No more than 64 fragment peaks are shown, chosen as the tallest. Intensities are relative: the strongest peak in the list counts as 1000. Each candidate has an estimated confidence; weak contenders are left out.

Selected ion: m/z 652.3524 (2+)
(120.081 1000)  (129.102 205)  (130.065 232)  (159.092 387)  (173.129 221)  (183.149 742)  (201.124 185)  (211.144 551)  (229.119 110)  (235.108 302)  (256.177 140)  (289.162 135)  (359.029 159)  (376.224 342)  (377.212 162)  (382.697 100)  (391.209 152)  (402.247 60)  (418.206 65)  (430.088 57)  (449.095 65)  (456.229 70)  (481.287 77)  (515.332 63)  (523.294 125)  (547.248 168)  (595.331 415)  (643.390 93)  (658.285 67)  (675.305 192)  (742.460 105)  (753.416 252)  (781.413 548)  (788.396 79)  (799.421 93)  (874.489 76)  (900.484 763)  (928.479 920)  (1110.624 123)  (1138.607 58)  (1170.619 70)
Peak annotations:
- 376.224: y3 +PIF
- 523.294: y4 +F
- 256.177: b2 +RV
- 481.287: b4 +PQ
- 595.331: b5 +N
- 781.413: b6 +W
- 391.209: b6++
- 928.479: b7 +F
- 1138.607: b9 +PI
- 289.162: b5-H2O++
- 382.697: b6-NH3++
- 456.229: b7-NH3++
- 753.416: a6
- 900.484: a7
- 1110.624: a9
- 183.149: internal PI-CO
- 211.144: internal PI
- 120.081: immonium F
- 159.092: immonium W
Possible identities: {"RVPQNWFPIF": 0.99}
Elemental formula: C65H90N16O13 | Calculated mass: 1302.6873 Da | Mass error: +2.2 ppm | Matched intensity: 71% | Bond coverage: 6 of 9 | Protein match: Mitochondrial genome maintenance exonuclease 1 (MGME1, Q9BQP7) | Protein positions: 95-104 | Measured neutral mass: 1302.690 Da

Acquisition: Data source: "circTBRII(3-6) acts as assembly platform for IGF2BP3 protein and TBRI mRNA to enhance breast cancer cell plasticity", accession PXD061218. The sample originates from Homo sapiens. Sample conditions: strain: MDA-MB-231; material: cell lysate; extract: RNA pull-down with biotinylated antisense probe, on-bead tryptic digest. Peptides were generated by digestion with trypsin. Acquisition details: instrument Orbitrap Exploris 480, fragmentation HCD.